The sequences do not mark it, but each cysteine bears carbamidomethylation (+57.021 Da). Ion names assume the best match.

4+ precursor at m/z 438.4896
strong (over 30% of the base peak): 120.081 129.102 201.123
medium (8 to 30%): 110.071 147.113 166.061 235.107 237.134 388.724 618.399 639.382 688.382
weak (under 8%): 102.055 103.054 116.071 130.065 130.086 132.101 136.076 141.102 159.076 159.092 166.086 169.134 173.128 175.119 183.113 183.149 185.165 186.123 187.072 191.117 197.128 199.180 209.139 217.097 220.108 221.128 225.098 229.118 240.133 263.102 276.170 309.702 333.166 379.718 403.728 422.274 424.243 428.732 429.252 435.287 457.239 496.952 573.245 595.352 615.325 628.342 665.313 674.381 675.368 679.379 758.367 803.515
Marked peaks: 147.113 [y1], 422.274 [y3], 618.399 [y5], 309.702 [y5++], 803.515 [y7], 595.352 [y10++], 688.382 [y12++], 496.952 [y13+++], 263.102 [b2], 129.102 [y1-H2O], 130.086 [y1-NH3], 679.379 [y12-H2O++], 235.107 [a2], 102.055 [Imm-E], 120.081 [Imm-F]
Candidate: FDIGEEKEGKPVFKK
ID confidence: very strong, 99%
Elemental formula: C81H127N19O24 | Monoisotopic mass: 1749.9301 Da | Error: -0.5 ppm | Bond coverage: 7 of 14 | Protein's organism: Homo sapiens | Residues the ladder does not order: F1-D2, G4-E5, E6-E8, G9-K10, P11-V12, F13-K14

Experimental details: The sample under study is from Homo sapiens. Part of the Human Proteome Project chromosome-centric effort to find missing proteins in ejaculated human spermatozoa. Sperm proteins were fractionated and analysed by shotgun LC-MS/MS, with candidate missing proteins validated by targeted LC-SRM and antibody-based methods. Experimental condition: material: ejaculated spermatozoa. Fragmentation = HCD.